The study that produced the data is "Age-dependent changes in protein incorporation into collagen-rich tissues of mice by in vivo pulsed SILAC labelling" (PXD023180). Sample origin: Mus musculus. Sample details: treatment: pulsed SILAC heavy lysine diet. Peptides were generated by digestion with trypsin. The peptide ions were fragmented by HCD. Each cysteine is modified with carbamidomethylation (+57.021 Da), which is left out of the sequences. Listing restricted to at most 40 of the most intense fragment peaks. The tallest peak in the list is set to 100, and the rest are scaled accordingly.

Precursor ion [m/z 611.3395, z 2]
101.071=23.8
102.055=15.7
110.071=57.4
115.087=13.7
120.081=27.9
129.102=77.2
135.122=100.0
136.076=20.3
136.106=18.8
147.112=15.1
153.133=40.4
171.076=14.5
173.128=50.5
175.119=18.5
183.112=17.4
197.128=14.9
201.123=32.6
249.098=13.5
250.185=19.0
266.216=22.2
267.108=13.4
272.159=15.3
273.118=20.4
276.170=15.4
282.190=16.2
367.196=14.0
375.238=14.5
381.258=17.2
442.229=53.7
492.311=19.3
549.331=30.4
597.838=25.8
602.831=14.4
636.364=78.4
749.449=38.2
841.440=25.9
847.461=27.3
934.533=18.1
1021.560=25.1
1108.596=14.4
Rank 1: LSSGQISGPEIK[+6.0201]
Certainty: confident, 99%
Theoretical neutral mass: 1220.6708 Da | Error: -5.2 ppm | Bond coverage: 9 of 11 | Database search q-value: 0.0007 | Protein: AHNAK nucleoprotein (Ahnak, E9Q616) | Residues: 5286-5297 | Organism: Mus musculus | Neutral mass: 1220.664 Da
Labelled peaks:
mz,ion
101.071,imm Q
102.055,imm E
135.122,y1-H2O
136.106,y1-NH3
153.133,y1
173.128,a2
183.112,b2-H2O
201.123,b2
266.216,y2
273.118,SGQ internal
492.311,y4
549.331,y5
602.831,precursor-NH3++
636.364,y6
749.449,y7
934.533,y9
1021.560,y10
1108.596,y11